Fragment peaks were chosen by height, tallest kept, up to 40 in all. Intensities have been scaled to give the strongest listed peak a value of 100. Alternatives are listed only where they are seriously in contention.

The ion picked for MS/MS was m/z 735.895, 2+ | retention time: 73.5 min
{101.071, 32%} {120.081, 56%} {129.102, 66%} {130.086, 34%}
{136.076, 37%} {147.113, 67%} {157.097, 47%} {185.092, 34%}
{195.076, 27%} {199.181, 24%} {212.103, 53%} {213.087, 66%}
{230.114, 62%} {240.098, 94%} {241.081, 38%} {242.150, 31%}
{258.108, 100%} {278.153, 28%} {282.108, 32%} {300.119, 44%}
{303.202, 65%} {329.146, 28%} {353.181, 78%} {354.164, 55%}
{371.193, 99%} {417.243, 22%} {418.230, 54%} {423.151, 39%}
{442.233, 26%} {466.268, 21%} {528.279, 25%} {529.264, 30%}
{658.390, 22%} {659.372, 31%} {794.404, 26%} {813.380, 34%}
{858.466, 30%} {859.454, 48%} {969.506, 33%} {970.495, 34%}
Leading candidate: QELIQAEIQN(deam)GVK (prob. 0.99)
PTMs: deamidation on N10; Formula: C63H107N17O23; Theoretical neutral mass: 1469.7726 Da; Explained intensity: 66%; Cleavages seen: 7 of 12; Protein match: Aminoacyl tRNA synthase complex-interacting multifunctional protein 1 (AIMP1, Q12904); Residues: 64-76; Taxon: Homo sapiens; Precursor neutral mass: 1469.775 Da; Order not shown by the fragments: Q1-E2, I4-Q5, A6-E7, I8-Q9, G11-V12
Explained peaks:
  147.113 y1
  303.202 y3
  418.230 y4
  659.372 y6
  859.454 y8
  258.108 b2
  371.193 b3
  129.102 y1-H2O
  130.086 y1-NH3
  529.264 y5-NH3
  969.506 y9-H2O
  240.098 b2-H2O
  241.081 b2-NH3
  353.181 b3-H2O
  354.164 b3-NH3
  466.268 b4-H2O
  794.404 b7-H2O
  101.071 a1
  230.114 a2
  157.097 internal GV
  242.150 internal IQ
  329.146 internal QAE
  442.233 internal IQAE

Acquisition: In terms of species, the sample is from Homo sapiens. Recorded for this sample: material: primary fibroblasts; treatment: untreated control; extract: nuclear protein fraction; method: LC-MS/MS Q Exactive, data-dependent, label-free. Digestion: trypsin. Fragment ions were generated by HCD.